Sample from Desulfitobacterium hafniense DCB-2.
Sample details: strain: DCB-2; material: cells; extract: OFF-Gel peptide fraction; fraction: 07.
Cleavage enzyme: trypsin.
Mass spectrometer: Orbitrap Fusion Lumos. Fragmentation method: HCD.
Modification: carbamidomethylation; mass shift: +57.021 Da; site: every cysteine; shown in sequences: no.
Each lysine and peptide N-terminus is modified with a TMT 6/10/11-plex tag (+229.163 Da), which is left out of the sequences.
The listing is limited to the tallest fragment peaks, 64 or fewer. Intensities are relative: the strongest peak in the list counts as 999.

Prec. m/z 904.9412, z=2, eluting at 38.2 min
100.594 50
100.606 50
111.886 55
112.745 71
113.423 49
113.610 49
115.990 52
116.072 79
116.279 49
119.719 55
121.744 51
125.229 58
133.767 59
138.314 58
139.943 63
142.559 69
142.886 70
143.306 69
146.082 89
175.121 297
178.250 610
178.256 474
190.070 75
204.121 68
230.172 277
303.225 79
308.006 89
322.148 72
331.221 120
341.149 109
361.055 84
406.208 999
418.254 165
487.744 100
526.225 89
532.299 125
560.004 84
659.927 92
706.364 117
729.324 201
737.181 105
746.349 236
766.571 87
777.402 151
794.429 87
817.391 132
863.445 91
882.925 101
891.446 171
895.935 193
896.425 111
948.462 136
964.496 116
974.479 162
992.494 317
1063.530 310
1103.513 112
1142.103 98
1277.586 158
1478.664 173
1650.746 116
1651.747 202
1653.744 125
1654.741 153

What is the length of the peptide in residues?
The peptide is 16 residues long.

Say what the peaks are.
* 406.208 = y4
* 992.494 = b8
* 1063.530 = b9
* 175.121 = y1
* 230.172 = whole tag
* 746.349 = y7
* 729.324 = y7-NH3
* 895.935 = precursor-H2O++
* 1478.664 = y15
* 891.446 = b7
* 418.254 = b2
* 974.479 = b8-H2O
* 1277.586 = y13
* 777.402 = b6
* 817.391 = y8
* 532.299 = b3
* 331.221 = b1
* 706.364 = b5
* 964.496 = a8
* 1103.513 = y11
* 896.425 = precursor-NH3++
* 341.149 = internal PQD
* 863.445 = a7
* 303.225 = a1

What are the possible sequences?
  TSNSSANTAPQDSGSR (99%)

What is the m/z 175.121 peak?
The ion y1 accounts for m/z 175.121: the last residue (R), charge 1+.

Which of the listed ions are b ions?
b1, b2, b3, b5, b6, b7, b8 and b9.

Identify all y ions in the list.
y1, y4, y7, y8, y11, y13 and y15.

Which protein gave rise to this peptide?
DUF4349 domain-containing protein (Dhaf_2837, B8FXE2), residues 123 to 138.